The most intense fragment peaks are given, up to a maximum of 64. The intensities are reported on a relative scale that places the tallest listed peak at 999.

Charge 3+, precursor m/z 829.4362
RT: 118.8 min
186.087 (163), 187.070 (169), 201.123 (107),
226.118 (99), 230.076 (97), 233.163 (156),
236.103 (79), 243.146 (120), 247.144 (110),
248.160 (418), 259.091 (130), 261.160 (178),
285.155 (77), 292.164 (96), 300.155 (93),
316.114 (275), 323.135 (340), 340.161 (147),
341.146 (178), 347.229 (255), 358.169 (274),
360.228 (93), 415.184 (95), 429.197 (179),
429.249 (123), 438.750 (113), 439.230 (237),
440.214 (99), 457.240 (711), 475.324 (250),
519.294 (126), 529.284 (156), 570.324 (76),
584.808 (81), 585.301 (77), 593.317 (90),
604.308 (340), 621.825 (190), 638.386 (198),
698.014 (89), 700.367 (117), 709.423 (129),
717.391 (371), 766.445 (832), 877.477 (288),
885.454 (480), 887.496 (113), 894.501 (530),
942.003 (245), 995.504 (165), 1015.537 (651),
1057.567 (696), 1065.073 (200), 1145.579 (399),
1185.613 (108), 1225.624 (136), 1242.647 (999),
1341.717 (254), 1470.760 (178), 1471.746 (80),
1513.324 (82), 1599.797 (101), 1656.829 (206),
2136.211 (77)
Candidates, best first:
- DNKVFILGEEVGQYQGAYKVTK (firm)
Mods: none | Chemical formula: C113H176N28O35 | Matched intensity: 90% | Cleavages seen: 19 of 21 | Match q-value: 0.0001
Fragment ions: 186.087 -> int. GQ, 187.070 -> int. GE, 201.123 -> int. VT, 230.076 -> b2, 233.163 -> int. FI-CO, 243.146 -> int. NK, 247.144 -> int. VF, 248.160 -> y2, 259.091 -> int. EE, 261.160 -> int. FI, 285.155 -> int. VGQ, 292.164 -> int. YK, 300.155 -> int. LGE, 316.114 -> int. GEE, 340.161 -> b3-H2O, 341.146 -> b3-NH3, 347.229 -> y3, 358.169 -> b3, 360.228 -> int. VFI, 415.184 -> int. GEEV, 429.197 -> int. LGEE, 438.750 -> y8-H2O++, 439.230 -> b4-H2O, 440.214 -> b4-NH3, 457.240 -> b4, 475.324 -> y4, 529.284 -> y9++, 584.808 -> y10-NH3++, 593.317 -> y10++, 604.308 -> b5, 621.825 -> y11++, 638.386 -> y5, 700.367 -> b6-NH3, 709.423 -> y6, 717.391 -> b6, 766.445 -> y7, 877.477 -> y8-NH3, 885.454 -> y16++, 887.496 -> b8, 894.501 -> y8, 942.003 -> y17++, 1015.537 -> y18++, 1057.567 -> y9, 1065.073 -> y19++, 1145.579 -> b10, 1185.613 -> y10, 1225.624 -> y11-NH3, 1242.647 -> y11, 1341.717 -> y12, 1470.760 -> y13, 1599.797 -> y14, 1656.829 -> y15

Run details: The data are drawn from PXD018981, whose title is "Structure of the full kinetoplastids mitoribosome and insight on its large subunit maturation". The study covers Leishmania tarentolae and Trypanosoma cruzi cruzi. The proteins had been digested by trypsin. These spectra were measured on Q Exactive.